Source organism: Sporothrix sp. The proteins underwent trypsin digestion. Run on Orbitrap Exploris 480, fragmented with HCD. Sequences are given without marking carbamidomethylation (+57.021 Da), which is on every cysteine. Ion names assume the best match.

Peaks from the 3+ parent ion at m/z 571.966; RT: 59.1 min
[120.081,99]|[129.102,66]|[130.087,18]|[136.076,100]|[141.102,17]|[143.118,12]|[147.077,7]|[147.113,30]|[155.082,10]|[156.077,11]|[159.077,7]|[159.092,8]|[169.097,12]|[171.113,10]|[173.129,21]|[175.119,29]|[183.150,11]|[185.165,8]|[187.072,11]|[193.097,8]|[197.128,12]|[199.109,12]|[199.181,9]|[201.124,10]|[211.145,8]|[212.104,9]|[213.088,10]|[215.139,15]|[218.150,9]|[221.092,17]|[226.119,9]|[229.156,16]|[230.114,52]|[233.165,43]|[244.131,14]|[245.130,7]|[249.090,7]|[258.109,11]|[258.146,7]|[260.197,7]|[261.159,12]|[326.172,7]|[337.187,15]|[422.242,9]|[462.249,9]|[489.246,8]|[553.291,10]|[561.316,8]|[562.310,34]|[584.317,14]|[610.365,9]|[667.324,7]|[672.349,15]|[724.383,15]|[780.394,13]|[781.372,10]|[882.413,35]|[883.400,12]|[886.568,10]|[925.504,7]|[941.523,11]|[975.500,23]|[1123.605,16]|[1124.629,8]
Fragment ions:
- 129.102: y1-H2O
- 130.087: y1-NH3
- 136.076: immonium Y
- 147.113: y1
- 193.097: a2
- 221.092: b2
- 258.109: int(GEA)
- 260.197: y2
- 562.310: y10 2+
- 610.365: y5
- 925.504: y8
- 1123.605: y10
Sequences that fit:
  YGEAGLPTDTVHVNIK	90%
Modifications: none
Elemental formula: C76H120N20O25
Intensity explained: 30%
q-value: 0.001
Observed mass: 1712.876 Da